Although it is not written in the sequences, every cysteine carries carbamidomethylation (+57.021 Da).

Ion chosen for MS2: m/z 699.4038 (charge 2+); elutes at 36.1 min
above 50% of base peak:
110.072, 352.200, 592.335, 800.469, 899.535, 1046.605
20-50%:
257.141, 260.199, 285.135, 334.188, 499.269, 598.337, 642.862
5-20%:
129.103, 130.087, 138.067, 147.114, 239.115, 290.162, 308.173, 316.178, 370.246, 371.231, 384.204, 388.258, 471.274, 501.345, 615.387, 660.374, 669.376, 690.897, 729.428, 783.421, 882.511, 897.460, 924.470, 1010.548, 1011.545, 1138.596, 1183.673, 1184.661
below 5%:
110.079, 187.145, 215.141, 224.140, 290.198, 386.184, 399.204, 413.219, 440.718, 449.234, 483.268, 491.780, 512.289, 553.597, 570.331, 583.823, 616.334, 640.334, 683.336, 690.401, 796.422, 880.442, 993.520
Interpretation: LTHFVANNLQLK [high, 99%]
PTMs: none; Chemical formula: C64H104N18O17; Calculated monoisotopic mass: 1396.7827 Da; Precursor mass error: +7.4 ppm; Matched intensity: 89%; Cleavages seen: 11 of 11; Protein's organism: Homo sapiens; Neutral mass: 1396.793 Da; Order not fixed by the main ion series: none
Annotated peaks: 147.114 -> y(1) +K, 260.199 -> y(2) +L, 388.258 -> y(3) +Q, 501.345 -> y(4) +L, 615.387 -> y(5) +N, 729.428 -> y(6) +N, 800.469 -> y(7) +A, 899.535 -> y(8) +V, 1046.605 -> y(9) +F, 1183.673 -> y(10) +H, 592.335 -> y(10)++, 642.862 -> y(11)++ +T, 215.141 -> b(2) +LT, 352.200 -> b(3) +H, 499.269 -> b(4) +F, 598.337 -> b(5) +V, 669.376 -> b(6) +A, 783.421 -> b(7) +N, 897.460 -> b(8) +N, 449.234 -> b(8)++, 1010.548 -> b(9) +L, 1138.596 -> b(10) +Q, 129.103 -> y(1)-H2O, 130.087 -> y(1)-NH3, 370.246 -> y(3)-H2O, 371.231 -> y(3)-NH3, 882.511 -> y(8)-NH3, 583.823 -> y(10)-NH3++, 334.188 -> b(3)-H2O, 880.442 -> b(8)-NH3, 440.718 -> b(8)-NH3++, 993.520 -> b(9)-NH3, 187.145 -> a(2), 471.274 -> a(4), 690.401 -> parent-H2O++, 690.897 -> parent-NH3++, 239.115 -> TH internal, 257.141 -> HF-CO internal, 285.135 -> HF internal, 384.204 -> HFV internal, 386.184 -> THF internal, 399.204 -> VANN internal, 413.219 -> ANNL internal, 110.072 -> immonium H

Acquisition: The analysed material came from Homo sapiens. Precursor fragmentation: HCD.